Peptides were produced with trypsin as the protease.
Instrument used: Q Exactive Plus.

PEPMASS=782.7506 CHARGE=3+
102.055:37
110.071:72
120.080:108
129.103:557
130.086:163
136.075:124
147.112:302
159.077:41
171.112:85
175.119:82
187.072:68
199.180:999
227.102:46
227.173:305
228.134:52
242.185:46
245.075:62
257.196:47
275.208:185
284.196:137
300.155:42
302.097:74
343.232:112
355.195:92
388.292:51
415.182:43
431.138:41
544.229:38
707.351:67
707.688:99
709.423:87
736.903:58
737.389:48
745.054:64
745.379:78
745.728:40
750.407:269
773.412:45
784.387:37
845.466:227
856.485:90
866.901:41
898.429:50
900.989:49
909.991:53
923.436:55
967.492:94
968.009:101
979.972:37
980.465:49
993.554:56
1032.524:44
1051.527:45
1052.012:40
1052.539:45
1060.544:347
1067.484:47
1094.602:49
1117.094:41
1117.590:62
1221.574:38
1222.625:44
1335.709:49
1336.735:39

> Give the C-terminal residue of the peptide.
K = lysine.

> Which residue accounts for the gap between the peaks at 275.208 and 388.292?
A gap of 113.084 fits leucine or isoleucine (L/I), residue mass 113.084.

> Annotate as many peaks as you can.
m/z 147.112: y1 +K
m/z 275.208: y2 +K
m/z 388.292: y3 +I
m/z 709.423: y6 +SAY
m/z 856.485: y7 +F
m/z 993.554: y8 +H
m/z 1094.602: y9 +T
m/z 845.466: y14^2
m/z 909.991: y15^2 +E
m/z 967.492: y16^2 +D
m/z 1060.544: y18^2 +GE
m/z 1117.094: y19^2 +L
m/z 745.054: y19^3
m/z 227.173: b2 +LL
m/z 284.196: b3 +G
m/z 898.429: b16^2
m/z 979.972: b17^2 +Y
m/z 129.103: y1-H2O
m/z 130.086: y1-NH3
m/z 257.196: y2-H2O
m/z 900.989: y15-H2O^2
m/z 1051.527: y18-H2O^2
m/z 1052.012: y18-NH3^2
m/z 199.180: a2
m/z 159.077: int. SA
m/z 171.112: int. LG
m/z 187.072: int. GE
m/z 227.102: int. EP
m/z 242.185: int. KL
m/z 245.075: int. ED
m/z 300.155: int. LGE
m/z 302.097: int. GED
m/z 355.195: int. PEK
m/z 415.182: int. LGED
m/z 431.138: int. GEDE
m/z 102.055: E immonium
m/z 110.071: H immonium
m/z 120.080: F immonium
m/z 136.075: Y immonium
m/z 980.465: b17^2 13C
m/z 1117.590: y19^2 13C

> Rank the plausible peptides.
1. LLGEDEPEKLQTHFSAYIKK	firm